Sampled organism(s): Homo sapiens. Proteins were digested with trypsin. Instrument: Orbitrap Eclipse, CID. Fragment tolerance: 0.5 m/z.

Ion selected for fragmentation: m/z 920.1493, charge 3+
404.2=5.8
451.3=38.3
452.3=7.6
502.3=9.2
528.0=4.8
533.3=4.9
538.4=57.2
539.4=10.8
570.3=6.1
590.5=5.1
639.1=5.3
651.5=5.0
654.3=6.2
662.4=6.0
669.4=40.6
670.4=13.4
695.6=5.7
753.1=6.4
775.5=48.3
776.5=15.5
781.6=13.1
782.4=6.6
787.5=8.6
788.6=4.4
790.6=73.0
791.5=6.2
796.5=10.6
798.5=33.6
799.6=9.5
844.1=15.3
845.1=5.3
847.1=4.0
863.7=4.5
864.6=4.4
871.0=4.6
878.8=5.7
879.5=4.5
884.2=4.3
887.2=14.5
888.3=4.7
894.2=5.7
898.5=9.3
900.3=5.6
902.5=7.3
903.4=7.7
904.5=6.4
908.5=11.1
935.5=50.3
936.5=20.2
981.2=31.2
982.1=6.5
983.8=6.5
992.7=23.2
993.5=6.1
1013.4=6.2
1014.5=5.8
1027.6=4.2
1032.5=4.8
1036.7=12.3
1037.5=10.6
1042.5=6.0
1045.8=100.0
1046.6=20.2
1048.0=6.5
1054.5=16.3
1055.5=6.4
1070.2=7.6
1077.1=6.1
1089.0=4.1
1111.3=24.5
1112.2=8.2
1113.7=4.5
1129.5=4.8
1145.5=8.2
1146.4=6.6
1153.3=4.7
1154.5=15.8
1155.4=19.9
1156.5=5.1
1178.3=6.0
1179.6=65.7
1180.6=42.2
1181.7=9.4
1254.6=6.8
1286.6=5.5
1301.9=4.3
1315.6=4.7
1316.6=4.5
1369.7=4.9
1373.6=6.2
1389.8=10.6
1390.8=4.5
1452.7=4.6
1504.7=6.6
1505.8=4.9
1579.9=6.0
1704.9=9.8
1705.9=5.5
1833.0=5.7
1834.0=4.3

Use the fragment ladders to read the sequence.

The precursor ion (m/z 920.1493, charge 3+) has a neutral mass of 2757.426 Da.

y series, reading in from the C-terminus, initial value water plus a proton (19.018):
y1 451.3: +432.3 = K(+304.21)
y2 538.4: +87.1 = S
y3 669.4: +131.0 = M
y4 798.5: +129.1 = E
y6 1054.5: +256.0 = possibly Q + Q
y8 1254.6: +200.1 = a gap consistent with A + E, or L/I + S, or T + V
y9 1369.7: +115.1 = D
y11 1579.9: +210.2 = a gap consistent with L/I + P
Last y -> MH+ (whole peptide): 1178.5 = residues not identified by this step

The b ladder begins at 1.007 (a proton) and is read from the N-terminus:
b1 404.2: +403.2 = V with the terminal +304.21
b2 533.3: +129.1 = E
b3 662.4: +129.1 = E
b4 775.5: +113.1 = L/I
b5 935.5: +160.0 = C(+57.02)
b6 1032.5: +97.0 = P
b7 1179.6: +147.1 = F
b9 1389.8: +210.2 = a gap consistent with L/I + P
b10 1504.7: +114.9 = D
b12 1704.9: +200.2 = a gap consistent with A + E, or L/I + S, or T + V
b13 1833.0: +128.1 = Q

b 1833.0 plus y 798.5 differs from the neutral mass plus two protons by 127.9 = Q

Partial sequence: (+304.21)-VEELC(+57.02)PF(210.2 Da)D(200.2 Da)QQEMSK(+304.21). Mass does not tell L from I, so L stands for either.

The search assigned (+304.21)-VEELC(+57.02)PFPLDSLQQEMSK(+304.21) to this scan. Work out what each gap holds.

PL weighs 210.137, for the gap of 210.2.
SL weighs 200.116, for the gap of 200.2.
Whole peptide: calculated 2757.421 Da, measured 2757.426.

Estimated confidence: high
What each peak is: y1 (451.3) | y2 (538.4) | y3 (669.4) | y4 (798.5) | y6 (1054.5) | y8 (1254.6) | y9 (1369.7) | y11 (1579.9) | y11 2+ (790.6) | y14 2+ (992.7) | y16 2+ (1113.7) | b1 (404.2) | b2 (533.3) | b3 (662.4) | b4 (775.5) | b5 (935.5) | b6 (1032.5) | b7 (1179.6) | b9 (1389.8) | b10 (1504.7) | b10 2+ (753.1) | b11 2+ (796.5) | b12 (1704.9) | b13 (1833.0) | b14 2+ (981.2) | b15 2+ (1045.8) | b16 2+ (1111.3) | b17 2+ (1154.5) | y3-H2O (651.5) | y11-H2O 2+ (781.6) | b11-H2O 2+ (787.5) | b12-H2O 2+ (844.1) | b15-H2O 2+ (1036.7) | b17-H2O 2+ (1145.5) | y1 isotope (452.3) | y2 isotope (539.4) | y3 isotope (670.4) | b4 isotope (776.5) | y4 isotope (799.6) | b5 isotope (936.5) | y6 isotope (1055.5) | b7 isotope (1180.6) | b9 isotope (1390.8) | b10 isotope (1505.8) | b12 isotope (1705.9) | b13 isotope (1834.0)